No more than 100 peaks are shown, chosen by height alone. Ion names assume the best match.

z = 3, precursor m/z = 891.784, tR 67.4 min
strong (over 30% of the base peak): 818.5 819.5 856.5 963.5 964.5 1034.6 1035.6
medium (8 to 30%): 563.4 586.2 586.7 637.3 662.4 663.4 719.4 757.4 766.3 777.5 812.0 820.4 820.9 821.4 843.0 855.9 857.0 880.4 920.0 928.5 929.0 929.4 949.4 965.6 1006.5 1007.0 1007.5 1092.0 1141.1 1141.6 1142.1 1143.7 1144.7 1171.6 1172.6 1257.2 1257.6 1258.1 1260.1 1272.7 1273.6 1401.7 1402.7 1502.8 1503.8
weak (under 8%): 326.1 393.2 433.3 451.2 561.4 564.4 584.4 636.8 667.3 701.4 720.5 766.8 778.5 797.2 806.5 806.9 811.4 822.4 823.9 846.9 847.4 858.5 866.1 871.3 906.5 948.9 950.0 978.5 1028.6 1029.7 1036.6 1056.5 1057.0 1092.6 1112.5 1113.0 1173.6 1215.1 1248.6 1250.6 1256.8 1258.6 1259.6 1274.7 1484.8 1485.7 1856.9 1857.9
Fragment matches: y3 (393.2), b1 (433.3), b2 (561.4), y5 (563.4), y5 isotope (564.4), y11++ (586.2), y12++ (636.8), y6 (662.4), y6 isotope (663.4), b4 (719.4), b4 isotope (720.5), y14++ (766.3), y7 (777.5), y7 isotope (778.5), b12-H2O++ (811.4), b5 (818.5), b5 isotope (819.5), b13-H2O++ (846.9), b13++ (855.9), y16++ (880.4), y8 (906.5), y17++ (928.5), b15++ (949.4), y9 (963.5), y9 isotope (964.5), b16++ (1006.5), b7 (1028.6), y10 (1034.6), y20++ (1057.0), b19++ (1141.1), b8 (1143.7), b8 isotope (1144.7), y11 (1171.6), y11 isotope (1172.6), y12 or b9 (1272.7), y13 or b10 (1401.7), b11-H2O (1484.8), b11-H2O isotope (1485.7), b11 (1502.8), b11 isotope (1503.8)
Best match: (+304.21)-QQSAVPLDEETHAGEDVAVFAR
Estimated probability: 0.99
Next best: nothing close
Modified residues: a TMTpro tag on the N-terminus | Explained intensity: 55% | Taxon: Homo sapiens | Observed mass: 2672.330 Da | Residues the ladder does not order: S3-A4, A18-V19, F20-R22

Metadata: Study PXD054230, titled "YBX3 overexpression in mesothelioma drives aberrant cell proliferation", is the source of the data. Species of origin: Homo sapiens. OOPS (AGPC phase partition) interfaces and inputs solubilised in RapiGest, reduced, alkylated, trypsin digested, TMTpro labelled, high-pH reverse-phase fractionated; nano-LC C18 on Orbitrap Eclipse, DDA with TMT MS2/MS3. Conditions of this sample: material: cultured cells; mixed conditions: mesothelioma patient-derived cell lines 7T, 8T, 13T and healthy primary control cells. The proteins underwent trypsin digestion. Ions fragmented via CID. MS2 resolution: low (0.5 m/z tolerance).